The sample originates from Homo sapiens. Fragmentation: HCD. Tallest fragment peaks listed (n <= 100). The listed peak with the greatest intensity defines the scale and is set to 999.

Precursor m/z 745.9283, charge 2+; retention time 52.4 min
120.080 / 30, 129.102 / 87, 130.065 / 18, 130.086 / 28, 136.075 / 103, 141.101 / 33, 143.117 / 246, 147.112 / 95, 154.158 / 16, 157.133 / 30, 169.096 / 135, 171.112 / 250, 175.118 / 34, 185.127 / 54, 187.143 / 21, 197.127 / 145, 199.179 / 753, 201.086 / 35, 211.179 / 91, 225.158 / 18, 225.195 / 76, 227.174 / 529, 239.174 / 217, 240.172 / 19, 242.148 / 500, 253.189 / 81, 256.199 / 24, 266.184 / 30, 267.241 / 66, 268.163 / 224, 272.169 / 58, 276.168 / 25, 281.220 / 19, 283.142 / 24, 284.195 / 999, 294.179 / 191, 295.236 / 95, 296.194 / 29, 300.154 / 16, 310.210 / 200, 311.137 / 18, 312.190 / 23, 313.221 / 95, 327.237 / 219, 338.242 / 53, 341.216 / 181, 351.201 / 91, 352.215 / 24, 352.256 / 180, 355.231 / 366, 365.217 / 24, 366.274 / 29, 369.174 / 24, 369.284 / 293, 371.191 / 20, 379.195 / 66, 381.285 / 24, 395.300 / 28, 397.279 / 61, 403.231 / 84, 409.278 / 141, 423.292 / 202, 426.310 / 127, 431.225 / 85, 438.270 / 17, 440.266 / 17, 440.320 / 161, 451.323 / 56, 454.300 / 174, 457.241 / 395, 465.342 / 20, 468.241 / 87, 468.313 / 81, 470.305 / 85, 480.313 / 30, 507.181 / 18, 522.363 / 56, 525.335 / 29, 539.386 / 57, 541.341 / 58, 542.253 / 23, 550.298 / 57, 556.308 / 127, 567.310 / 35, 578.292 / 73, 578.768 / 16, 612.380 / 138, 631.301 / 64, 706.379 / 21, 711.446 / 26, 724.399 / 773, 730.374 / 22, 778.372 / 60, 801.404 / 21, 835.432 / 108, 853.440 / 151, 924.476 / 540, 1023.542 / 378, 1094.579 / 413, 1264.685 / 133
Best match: LLGLAVAEPAVYFK (very high)
Calculated monoisotopic mass: 1489.8545 Da; Precursor mass error: -8.3 ppm; Protein: Calreticulin (CALR, P27797); Location: 11-24
Marked peaks:
147.112: y1
294.179: y2
457.241: y3
556.308: y4
724.399: y6
853.440: y7
924.476: y8
1023.542: y9
1094.579: y10
1264.685: y12
227.174: b2
284.195: b3
397.279: b4
468.313: b5
129.102: y1-H2O
130.086: y1-NH3
276.168: y2-H2O
835.432: y7-H2O
266.184: b3-H2O
199.179: a2
256.199: a3
369.284: a4
440.320: a5
141.101: internal PA-CO
143.117: internal LG-CO
157.133: internal LA-CO
169.096: internal PA
171.112: internal LG
185.127: internal LA
201.086: internal AE
242.148: internal GLA
268.163: internal PAV
283.142: internal YF-CO
300.154: internal VAE
311.137: internal YF
341.216: internal GLAV
355.231: internal LGLA
369.174: internal AEPA
371.191: internal AVAE
431.225: internal PAVY
578.292: internal PAVYF
120.080: imm(F)
136.075: imm(Y)